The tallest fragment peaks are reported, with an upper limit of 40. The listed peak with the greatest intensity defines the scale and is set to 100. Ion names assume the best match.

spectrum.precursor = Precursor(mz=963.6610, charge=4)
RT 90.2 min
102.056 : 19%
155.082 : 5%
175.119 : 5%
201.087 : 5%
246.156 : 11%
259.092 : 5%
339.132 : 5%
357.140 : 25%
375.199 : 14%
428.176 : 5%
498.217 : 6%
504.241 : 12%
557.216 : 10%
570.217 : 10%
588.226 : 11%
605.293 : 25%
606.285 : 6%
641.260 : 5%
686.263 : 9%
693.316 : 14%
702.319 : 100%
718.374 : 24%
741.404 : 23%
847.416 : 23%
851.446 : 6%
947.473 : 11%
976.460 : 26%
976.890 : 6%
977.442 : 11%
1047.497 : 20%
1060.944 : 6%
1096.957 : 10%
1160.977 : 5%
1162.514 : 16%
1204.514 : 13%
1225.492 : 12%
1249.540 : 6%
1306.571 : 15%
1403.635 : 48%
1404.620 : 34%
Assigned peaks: y1 175.12, y2 246.16, y3 375.20, y4 504.24, y5 605.29, y6 718.37, y7 847.42, y8 976.46, y9 1047.50, y10 1162.51, y12 1306.57, y13 1403.64, y13 2+ 702.32, b7 588.23, y13-H2O 2+ 693.32, y19-H2O 2+ 977.44, b7-H2O 570.22, b8-H2O 641.26, PG internal 155.08, AE internal 201.09, EE internal 259.09, PGSD internal 357.14, PGSDA internal 428.18, PAAEE internal 498.22, PGSDAE internal 557.22, imm(E) 102.06
Interpretation: SAEGN[Deamidated]GAAEQNGSAPASGHGEAPAAEEPGSDAEELTEEAR
Certainty: leaning

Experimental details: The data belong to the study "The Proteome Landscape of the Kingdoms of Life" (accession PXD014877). The sample was digested using trypsin. Precursors were fragmented using HCD; instrument: Q Exactive.